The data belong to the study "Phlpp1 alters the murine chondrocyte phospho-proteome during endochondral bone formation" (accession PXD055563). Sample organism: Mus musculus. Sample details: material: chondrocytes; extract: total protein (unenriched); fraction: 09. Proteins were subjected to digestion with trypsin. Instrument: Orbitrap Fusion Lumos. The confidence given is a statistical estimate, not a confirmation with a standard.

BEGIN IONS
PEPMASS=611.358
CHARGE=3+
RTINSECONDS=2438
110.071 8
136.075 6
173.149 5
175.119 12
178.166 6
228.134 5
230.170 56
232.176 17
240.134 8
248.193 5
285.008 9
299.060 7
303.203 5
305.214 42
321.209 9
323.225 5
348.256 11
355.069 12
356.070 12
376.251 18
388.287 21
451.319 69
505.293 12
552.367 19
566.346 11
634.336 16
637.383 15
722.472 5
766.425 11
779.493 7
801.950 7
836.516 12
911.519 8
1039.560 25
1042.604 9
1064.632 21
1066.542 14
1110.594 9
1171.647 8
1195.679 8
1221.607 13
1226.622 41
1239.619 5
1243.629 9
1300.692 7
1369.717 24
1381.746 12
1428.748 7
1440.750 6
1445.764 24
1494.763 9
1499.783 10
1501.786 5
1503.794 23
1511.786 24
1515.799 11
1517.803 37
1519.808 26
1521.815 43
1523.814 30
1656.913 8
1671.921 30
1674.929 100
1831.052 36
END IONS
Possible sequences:
  [+304.2071]-AEEK[+304.2071]EADK[+304.2071] (confident)
Mods: a TMTpro tag on the N-terminus, a TMTpro tag on K4 and a TMTpro tag on K8
Formula: C61[13C]21H137N13[15N]6O26
Calculated monoisotopic mass: 1831.0509 Da
Matched intensity: 20%
Bond coverage: 7 of 7
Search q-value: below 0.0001
Neutral mass: 1831.052 Da
Order not shown by the fragments: none
Fragment ions:
* 305.21 = cleaved tag
* 348.26 = a1
* 376.25 = b1
* 451.32 = y1
* 505.29 = b2
* 566.35 = y2
* 634.34 = b3
* 637.38 = y3
* 766.43 = y4
* 1195.68 = b5
* 1381.75 = b7